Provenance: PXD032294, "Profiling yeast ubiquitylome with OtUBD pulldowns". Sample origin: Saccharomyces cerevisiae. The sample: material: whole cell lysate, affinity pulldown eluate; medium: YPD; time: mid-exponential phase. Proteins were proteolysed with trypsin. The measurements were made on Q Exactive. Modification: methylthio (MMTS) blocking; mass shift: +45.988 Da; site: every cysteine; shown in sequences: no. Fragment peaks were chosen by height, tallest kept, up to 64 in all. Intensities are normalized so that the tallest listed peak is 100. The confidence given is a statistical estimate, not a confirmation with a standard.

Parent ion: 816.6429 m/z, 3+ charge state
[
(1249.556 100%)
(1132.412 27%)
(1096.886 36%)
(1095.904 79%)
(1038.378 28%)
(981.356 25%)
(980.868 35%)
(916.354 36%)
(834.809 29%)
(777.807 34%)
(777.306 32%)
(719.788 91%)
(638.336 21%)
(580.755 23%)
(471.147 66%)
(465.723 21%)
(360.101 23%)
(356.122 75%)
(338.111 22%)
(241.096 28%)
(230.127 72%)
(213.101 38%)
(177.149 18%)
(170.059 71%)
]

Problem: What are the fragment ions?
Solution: y5 at 638.336, y7²⁺ at 465.723, y9²⁺ at 580.755, y11²⁺ at 719.788, y12²⁺ at 777.306, y13²⁺ at 834.809, y14²⁺ at 916.354, y15²⁺ at 980.868, y16²⁺ at 1038.378, y17²⁺ at 1095.904, a2 at 230.127, DDE internal at 360.101, y12²⁺ iso1 at 777.807

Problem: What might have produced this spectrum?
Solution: WADDEYDDYDDDYESGYRR (0.99)

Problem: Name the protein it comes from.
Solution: LAS seventeen-binding protein 3 (LSB3, P43603), residues 337 to 355.

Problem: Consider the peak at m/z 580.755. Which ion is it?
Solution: m/z 580.755: y9²⁺, the last 9 residues (DDYESGYRR), charge 2+.

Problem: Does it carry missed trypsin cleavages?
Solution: Missed cleavage count: 1; located after R18.

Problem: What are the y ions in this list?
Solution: y5, y7, y9, y11, y12, y13, y14, y15, y16 and y17.